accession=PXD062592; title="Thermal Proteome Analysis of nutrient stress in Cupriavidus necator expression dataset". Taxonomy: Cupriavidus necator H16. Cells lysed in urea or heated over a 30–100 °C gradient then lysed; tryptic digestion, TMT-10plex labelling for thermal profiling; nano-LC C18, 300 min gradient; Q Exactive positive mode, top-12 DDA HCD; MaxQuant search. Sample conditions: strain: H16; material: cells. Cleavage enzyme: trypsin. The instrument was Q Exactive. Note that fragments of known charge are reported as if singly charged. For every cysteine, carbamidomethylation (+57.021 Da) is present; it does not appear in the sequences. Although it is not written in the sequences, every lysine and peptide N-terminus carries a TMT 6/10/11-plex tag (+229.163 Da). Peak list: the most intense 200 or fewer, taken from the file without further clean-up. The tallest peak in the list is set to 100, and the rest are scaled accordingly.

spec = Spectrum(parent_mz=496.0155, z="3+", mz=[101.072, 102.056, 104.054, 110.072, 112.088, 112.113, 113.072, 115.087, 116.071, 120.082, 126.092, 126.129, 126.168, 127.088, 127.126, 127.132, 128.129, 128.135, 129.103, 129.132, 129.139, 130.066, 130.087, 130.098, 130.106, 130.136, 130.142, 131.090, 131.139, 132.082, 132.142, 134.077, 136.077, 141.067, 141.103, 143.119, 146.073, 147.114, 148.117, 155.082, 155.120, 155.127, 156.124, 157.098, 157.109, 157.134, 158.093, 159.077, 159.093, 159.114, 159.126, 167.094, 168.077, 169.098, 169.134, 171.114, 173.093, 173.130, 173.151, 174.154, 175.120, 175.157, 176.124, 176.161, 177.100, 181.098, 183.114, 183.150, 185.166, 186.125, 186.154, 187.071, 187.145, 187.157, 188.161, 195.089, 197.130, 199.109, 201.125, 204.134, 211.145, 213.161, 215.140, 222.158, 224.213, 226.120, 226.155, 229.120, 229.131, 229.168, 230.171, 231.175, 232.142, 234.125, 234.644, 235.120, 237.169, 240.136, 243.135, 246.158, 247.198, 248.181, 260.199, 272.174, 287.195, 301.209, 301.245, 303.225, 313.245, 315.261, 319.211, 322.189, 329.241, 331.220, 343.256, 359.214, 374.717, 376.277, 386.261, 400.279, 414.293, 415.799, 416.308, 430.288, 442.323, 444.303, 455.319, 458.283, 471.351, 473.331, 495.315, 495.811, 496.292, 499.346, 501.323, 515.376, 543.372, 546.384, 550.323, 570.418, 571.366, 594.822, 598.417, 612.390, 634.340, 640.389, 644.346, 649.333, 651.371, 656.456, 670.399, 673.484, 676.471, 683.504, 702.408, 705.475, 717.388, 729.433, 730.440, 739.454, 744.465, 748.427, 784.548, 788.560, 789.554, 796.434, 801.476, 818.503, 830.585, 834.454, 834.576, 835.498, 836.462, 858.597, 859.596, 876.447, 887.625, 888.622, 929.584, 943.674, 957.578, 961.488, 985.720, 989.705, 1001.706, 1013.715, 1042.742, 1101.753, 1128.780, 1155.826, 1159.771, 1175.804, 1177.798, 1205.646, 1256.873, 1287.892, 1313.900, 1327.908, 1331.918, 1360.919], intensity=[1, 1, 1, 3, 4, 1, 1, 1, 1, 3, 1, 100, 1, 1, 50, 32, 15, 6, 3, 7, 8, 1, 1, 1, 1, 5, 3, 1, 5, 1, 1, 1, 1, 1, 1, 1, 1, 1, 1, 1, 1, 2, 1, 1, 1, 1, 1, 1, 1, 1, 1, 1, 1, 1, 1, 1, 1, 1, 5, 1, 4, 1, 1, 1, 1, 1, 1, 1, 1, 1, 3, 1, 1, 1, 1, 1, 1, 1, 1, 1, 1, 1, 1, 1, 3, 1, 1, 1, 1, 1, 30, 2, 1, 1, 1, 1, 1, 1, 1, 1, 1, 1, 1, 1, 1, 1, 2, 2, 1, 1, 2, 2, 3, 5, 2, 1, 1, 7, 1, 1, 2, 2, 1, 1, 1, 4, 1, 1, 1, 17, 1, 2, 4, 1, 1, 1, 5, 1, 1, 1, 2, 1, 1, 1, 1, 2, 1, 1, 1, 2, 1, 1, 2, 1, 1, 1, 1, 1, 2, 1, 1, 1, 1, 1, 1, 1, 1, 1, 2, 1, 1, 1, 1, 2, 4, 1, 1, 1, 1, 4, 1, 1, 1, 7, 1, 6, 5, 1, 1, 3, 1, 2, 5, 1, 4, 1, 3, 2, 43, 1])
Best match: TIVLKPK 99%
Modifications: only the fixed ones
Calculated mass: 1485.0263 Da
Mass error: -1.1 ppm
Protein's organism: Cupriavidus necator
Precursor neutral mass: 1485.025 Da
Stretches of unproven order: none
Peak labels: y1 = 376.277; y2 = 473.331; y2 2+ = 237.169; y3 = 830.585; y3 2+ = 415.799; y4 = 943.674; y5 = 1042.742; y6 = 1155.826; b1 = 331.220; b2 = 444.303; b3 = 543.372; b4 = 656.456; b5 = 1013.715; y2-H2O = 455.319; a1 = 303.225; a2 = 416.308; a3 = 515.376; a5 = 985.720; VLK internal = 570.418; IVLK internal = 683.504; tag ion = 230.171; reporter = 126.129; reporter = 127.126; reporter = 127.132; reporter = 128.129; reporter = 128.135; reporter = 129.132; reporter = 129.139; reporter = 130.136; reporter = 130.142; reporter = 131.139; reporter isotope = 132.142; tag ion isotope = 231.175